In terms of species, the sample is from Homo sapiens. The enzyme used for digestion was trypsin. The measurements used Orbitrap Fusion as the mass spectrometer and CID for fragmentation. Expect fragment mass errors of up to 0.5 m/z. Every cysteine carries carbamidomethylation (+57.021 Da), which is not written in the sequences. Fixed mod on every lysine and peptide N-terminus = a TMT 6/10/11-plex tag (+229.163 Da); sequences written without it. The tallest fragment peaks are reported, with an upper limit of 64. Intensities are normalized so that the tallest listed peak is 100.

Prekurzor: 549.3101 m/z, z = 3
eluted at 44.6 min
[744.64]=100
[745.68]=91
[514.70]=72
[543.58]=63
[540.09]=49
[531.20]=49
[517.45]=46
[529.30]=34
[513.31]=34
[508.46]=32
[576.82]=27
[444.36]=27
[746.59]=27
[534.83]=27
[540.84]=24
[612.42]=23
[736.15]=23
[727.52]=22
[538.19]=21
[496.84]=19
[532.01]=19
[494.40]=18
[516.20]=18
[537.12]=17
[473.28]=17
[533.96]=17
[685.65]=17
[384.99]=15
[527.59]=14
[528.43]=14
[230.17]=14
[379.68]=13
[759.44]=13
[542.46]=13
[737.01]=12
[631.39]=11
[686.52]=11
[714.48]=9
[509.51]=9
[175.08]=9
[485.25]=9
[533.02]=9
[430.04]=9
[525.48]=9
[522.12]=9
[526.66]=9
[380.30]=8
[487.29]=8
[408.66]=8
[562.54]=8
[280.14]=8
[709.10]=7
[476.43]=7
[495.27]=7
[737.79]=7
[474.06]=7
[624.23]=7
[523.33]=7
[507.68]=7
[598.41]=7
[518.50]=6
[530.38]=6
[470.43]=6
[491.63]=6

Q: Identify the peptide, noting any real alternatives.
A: KGNEQHAFTR
Certainty: 99%

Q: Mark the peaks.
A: y1 (175.08); y4 (494.40); y5 (631.39); y6 (759.44); y6²⁺ (380.30); b5²⁺ (508.46); b6²⁺ (576.82); b7²⁺ (612.42); prec-H2O³⁺ (543.58); y4 isotope (495.27)